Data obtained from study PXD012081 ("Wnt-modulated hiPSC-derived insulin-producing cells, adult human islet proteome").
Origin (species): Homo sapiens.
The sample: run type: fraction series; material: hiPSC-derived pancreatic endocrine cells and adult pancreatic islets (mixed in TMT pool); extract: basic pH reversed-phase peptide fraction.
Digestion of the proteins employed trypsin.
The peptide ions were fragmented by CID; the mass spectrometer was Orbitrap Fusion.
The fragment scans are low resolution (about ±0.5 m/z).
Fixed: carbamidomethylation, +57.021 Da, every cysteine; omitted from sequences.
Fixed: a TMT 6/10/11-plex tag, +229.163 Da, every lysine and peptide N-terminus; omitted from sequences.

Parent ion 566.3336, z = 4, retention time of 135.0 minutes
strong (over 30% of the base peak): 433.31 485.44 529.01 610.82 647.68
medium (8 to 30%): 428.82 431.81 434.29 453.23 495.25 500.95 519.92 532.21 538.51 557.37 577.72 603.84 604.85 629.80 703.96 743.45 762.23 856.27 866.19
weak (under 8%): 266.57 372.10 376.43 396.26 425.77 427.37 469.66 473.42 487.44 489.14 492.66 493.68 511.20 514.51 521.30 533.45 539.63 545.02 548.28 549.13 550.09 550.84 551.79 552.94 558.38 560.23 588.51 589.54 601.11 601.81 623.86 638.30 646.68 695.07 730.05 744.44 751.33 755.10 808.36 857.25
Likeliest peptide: AELEALLSSKDDVGK - near certain
PTMs: only the fixed ones
Chemical formula: C91[13C]12H175N20[15N]3O32
Precursor mass error: -1.5 ppm
Share of listed intensity explained: 45%
Bonds covered: 7 of 14
Neutral mass: 2261.305 Da
Marked peaks: 433.31 [y2]; 485.44 [b7++]; 647.68 [y8++]; 529.01 [b8++]; 428.82 [b6++]; 603.84 [y7++]; 703.96 [y9++]; 762.23 [y5]; 743.45 [b5]; 866.19 [b12++]; 856.27 [b6]; 434.29 [y2 M+1]; 519.92 [b8-H2O++]; 532.21 [y3]; 857.25 [b6 M+1]